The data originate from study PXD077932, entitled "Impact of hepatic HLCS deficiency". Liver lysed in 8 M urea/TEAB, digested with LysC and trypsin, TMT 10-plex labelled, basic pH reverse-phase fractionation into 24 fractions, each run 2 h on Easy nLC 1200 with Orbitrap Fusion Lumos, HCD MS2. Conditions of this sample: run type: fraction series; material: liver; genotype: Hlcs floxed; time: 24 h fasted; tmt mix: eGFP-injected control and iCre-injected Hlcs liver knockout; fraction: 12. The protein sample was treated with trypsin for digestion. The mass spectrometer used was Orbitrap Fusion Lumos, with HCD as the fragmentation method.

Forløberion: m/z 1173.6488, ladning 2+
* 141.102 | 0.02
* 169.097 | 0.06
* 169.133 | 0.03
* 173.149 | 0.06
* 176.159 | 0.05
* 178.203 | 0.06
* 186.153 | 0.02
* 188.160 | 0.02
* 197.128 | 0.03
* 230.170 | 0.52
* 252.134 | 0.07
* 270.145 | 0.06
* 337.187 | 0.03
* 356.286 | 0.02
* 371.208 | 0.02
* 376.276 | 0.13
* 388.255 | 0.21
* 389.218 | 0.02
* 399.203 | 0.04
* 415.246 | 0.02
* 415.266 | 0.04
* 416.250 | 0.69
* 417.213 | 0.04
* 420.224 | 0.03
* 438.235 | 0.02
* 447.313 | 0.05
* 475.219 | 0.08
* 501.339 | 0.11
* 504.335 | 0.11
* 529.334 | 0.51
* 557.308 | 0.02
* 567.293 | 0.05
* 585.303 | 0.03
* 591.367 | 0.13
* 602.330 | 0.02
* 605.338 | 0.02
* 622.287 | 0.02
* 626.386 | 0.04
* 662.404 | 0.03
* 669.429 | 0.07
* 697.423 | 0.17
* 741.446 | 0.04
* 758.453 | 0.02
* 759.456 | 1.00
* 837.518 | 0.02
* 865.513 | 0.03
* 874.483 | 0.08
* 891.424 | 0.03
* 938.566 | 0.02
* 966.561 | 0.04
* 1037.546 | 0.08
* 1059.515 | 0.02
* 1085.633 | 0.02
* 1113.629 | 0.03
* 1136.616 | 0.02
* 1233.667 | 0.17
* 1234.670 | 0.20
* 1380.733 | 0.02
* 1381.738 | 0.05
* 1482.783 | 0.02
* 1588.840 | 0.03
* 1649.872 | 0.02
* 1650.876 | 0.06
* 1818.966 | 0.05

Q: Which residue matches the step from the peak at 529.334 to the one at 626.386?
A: Delta = 97.052; match: proline (P) (residue mass 97.053).

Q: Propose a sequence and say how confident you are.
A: {"[TMT6plex]-WLPAPATFPVYDPASGAK[TMT6plex]": "99%"}

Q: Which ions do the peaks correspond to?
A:
* 141.10 = int PA-CO
* 169.10 = int PA
* 169.13 = int PV-CO
* 197.13 = int PV
* 230.17 = whole tag
* 252.13 = int PAT-H2O
* 270.15 = int PAT
* 337.19 = int PAPA
* 376.28 = y1
* 388.26 = a1
* 416.25 = b1
* 417.21 = int PATF
* 438.24 = int PAPAT
* 447.31 = y2
* 475.22 = int PVYD
* 501.34 = a2
* 504.34 = y3
* 529.33 = b2
* 585.30 = int PAPATF
* 591.37 = y4
* 626.39 = b3
* 662.40 = y5
* 669.43 = a4
* 697.42 = b4
* 741.45 = y6-H2O
* 759.46 = y6
* 837.52 = a6
* 865.51 = b6
* 874.48 = y7
* 938.57 = a7
* 966.56 = b7
* 1037.55 = y8
* 1085.63 = a8
* 1113.63 = b8
* 1136.62 = y9
* 1233.67 = y10
* 1234.67 = y10 isotope
* 1380.73 = y11
* 1649.87 = y14

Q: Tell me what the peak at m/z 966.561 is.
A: The peak at m/z 966.561 comes from b7, that is, the first 7 residues (WLPAPAT), charge 1+.